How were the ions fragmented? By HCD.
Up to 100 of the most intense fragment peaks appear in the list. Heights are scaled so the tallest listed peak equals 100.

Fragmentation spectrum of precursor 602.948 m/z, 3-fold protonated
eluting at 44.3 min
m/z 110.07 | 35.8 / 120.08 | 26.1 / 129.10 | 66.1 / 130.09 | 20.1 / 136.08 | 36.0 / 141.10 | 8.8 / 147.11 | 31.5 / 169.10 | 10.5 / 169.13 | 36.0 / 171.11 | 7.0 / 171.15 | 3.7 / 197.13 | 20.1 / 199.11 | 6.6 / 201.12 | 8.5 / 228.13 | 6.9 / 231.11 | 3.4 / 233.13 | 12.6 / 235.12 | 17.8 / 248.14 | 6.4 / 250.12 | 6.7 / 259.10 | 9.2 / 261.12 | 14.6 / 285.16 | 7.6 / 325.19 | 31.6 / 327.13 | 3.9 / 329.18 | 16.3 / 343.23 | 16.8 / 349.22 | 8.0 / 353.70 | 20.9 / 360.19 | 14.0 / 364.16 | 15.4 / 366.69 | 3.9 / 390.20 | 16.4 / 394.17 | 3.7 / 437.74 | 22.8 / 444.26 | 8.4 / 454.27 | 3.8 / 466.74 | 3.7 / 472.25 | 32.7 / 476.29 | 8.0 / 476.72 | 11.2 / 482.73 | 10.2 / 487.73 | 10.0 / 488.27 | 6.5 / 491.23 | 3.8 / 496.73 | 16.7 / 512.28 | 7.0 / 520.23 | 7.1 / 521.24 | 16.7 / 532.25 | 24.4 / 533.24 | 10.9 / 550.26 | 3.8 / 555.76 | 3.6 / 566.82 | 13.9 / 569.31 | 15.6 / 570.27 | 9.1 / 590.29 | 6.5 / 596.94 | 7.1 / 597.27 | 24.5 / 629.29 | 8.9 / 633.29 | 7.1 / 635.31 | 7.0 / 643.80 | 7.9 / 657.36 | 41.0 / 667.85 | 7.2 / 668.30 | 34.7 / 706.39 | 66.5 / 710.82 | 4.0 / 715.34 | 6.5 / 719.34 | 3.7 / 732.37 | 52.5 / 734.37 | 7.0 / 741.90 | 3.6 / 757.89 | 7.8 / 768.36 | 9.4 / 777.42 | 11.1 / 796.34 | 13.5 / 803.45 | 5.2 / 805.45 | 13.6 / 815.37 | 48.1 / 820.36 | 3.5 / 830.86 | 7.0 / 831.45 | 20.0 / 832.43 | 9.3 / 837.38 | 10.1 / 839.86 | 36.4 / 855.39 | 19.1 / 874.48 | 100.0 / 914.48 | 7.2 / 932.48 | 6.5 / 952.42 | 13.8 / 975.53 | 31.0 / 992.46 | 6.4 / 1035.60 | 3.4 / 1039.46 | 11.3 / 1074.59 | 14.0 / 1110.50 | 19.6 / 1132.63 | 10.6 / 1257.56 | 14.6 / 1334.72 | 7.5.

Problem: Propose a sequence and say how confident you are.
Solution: KSGNYFASHFFMGGEK (very strong)

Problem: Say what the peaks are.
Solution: H immonium 110.07; F immonium 120.08; y1-18 129.10; y1-17 130.09; Y immonium 136.08; y1 147.11; b2-17 199.11; int(SGN) 259.10; y5^2 261.12; y4 390.20; y8^2 476.72; b9-18^2 487.73; b9^2 496.73; y9^2 520.23; y5 521.24; b5-18 532.25; b5 550.26; y10^2 555.76; b10^2 570.27; parent-18^3 596.94; parent-17^3 597.27; y11^2 629.29; b11^2 643.80; y6 668.30; y12^2 710.82; b7 768.36; y14^2 796.34; y7 815.37; b15^2 830.86; b8-18 837.38; y15^2 839.86; b8 855.39; y8 952.42; b9 992.46; y9 1039.46; y10 1110.50; y11 1257.56